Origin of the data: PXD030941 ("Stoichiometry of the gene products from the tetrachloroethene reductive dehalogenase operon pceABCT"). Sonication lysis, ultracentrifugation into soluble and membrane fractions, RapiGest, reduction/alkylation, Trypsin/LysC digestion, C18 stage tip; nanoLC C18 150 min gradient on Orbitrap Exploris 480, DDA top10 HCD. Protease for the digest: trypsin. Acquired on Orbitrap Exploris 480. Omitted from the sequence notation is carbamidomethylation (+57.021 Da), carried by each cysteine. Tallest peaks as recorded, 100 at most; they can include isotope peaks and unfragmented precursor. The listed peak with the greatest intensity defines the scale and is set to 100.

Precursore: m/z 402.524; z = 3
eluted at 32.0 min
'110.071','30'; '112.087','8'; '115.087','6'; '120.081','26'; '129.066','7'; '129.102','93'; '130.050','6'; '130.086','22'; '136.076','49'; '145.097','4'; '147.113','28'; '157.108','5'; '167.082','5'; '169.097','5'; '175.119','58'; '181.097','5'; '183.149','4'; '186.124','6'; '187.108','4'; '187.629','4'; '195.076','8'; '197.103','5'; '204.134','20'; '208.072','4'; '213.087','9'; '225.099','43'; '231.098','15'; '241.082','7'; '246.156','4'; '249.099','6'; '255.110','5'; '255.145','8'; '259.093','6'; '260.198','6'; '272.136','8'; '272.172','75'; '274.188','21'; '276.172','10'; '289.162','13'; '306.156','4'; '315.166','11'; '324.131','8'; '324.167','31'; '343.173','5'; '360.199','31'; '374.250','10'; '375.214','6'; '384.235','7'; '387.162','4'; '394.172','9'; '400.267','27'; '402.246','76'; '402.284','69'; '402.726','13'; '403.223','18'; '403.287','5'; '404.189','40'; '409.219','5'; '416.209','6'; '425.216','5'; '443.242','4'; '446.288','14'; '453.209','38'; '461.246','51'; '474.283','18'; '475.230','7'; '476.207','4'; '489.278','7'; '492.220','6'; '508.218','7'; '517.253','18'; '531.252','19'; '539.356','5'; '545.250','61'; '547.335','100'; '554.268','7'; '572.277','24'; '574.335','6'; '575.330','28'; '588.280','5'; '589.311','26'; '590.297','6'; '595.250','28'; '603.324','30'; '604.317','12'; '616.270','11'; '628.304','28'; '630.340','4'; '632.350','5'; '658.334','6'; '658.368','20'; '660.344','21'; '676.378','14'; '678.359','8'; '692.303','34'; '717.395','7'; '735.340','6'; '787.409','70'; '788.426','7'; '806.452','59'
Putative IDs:
1) SHVEYETANR [confident]
PTMs: none; Molecular formula: C50H76N16O19; Theoretical neutral mass: 1204.5473 Da; Matched intensity: 23%; Specificity: one end was not made by the enzyme
Identified fragments: 175.12 = y1, 461.25 = y4, 136.08 = imm(Y), 225.10 = b2, 453.21 = b4, 360.20 = y3, 324.17 = b3, 110.07 = imm(H), 572.28 = y5-H2O, 289.16 = y2, 616.27 = b5, 272.14 = y2-NH3, 112.09 = imm(R-NH3), 735.34 = y6-H2O, 425.22 = a4, 157.11 = y1-H2O, 588.28 = a5, 343.17 = y3-NH3, 197.10 = a2, 306.16 = b3-H2O